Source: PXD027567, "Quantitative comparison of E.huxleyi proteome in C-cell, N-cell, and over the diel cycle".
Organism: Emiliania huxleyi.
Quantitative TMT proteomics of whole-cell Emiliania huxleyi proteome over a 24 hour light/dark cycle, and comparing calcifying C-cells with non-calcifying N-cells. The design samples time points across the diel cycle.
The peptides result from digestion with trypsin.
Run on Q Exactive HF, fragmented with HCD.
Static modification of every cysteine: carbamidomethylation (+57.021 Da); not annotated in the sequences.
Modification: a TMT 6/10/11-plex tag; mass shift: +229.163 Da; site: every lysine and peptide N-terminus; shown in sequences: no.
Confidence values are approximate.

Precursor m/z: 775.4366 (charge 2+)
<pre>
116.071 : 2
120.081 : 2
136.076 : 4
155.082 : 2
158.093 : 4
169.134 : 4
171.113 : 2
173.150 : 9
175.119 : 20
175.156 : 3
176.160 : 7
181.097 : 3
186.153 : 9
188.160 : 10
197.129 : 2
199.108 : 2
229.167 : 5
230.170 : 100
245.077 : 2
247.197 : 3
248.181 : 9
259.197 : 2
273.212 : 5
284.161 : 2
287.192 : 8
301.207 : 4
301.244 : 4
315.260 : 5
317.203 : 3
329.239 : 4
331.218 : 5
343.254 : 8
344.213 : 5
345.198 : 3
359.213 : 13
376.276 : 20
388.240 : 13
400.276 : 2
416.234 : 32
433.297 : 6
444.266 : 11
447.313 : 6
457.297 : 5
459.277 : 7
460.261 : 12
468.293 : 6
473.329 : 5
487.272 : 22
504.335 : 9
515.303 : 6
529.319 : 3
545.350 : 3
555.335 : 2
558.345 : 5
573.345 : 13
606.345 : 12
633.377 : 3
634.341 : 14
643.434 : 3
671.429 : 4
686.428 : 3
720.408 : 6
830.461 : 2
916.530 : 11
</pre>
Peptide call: GEAFPVSEGAK
Reliability: secure
Modified residues: only the fixed ones; Monoisotopic mass: 1548.8554 Da; Precursor mass error: +2.1 ppm; Cleavages seen: 9 of 10; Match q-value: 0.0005; Neutral mass: 1548.859 Da
Peaks accounted for:
- 120.081: F immonium
- 230.170: intact tag
- 259.197: a1+
- 284.161: int. PVS
- 287.192: b1+
- 376.276: y1+
- 388.240: a2+
- 416.234: b2+
- 447.313: y2+
- 459.277: a3+
- 487.272: b3+
- 504.335: y3+
- 606.345: a4+
- 633.377: y4+
- 634.341: b4+
- 720.408: y5+
- 830.461: b6+
- 916.530: y7+